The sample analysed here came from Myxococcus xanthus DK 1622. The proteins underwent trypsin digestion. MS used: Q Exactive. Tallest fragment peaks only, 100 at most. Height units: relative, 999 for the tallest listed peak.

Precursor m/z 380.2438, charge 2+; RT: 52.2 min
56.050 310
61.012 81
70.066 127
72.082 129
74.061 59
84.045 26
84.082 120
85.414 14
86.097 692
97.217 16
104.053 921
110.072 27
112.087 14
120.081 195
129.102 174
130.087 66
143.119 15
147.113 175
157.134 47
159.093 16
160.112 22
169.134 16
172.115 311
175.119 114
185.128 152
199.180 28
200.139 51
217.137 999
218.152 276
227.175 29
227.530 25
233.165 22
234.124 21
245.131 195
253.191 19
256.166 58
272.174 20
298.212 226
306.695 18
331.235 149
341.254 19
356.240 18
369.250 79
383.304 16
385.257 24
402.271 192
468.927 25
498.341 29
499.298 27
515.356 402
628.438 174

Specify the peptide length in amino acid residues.
7 residues.

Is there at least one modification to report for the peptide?
None to report.

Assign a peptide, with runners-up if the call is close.
MLLALAK (almost certain, 99%)

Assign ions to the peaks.
immonium K-NH3 = 84.08, immonium L/I = 86.10, immonium M = 104.05, y1-H2O+ = 129.10, y1-NH3+ = 130.09, y1+ = 147.11, int. LA-CO = 157.13, int. LA = 185.13, int. LL-CO = 199.18, y2-H2O+ = 200.14, a2+ = 217.14, y2+ = 218.15, int. LL = 227.18, b2+ = 245.13, int. ALA = 256.17, int. LLA = 298.21, y3+ = 331.24, int. LALA = 369.25, y4+ = 402.27, y5+ = 515.36, y6+ = 628.44

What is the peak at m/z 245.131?
m/z 245.131 is due to b2+, that is, the first 2 residues (ML), charge 1+.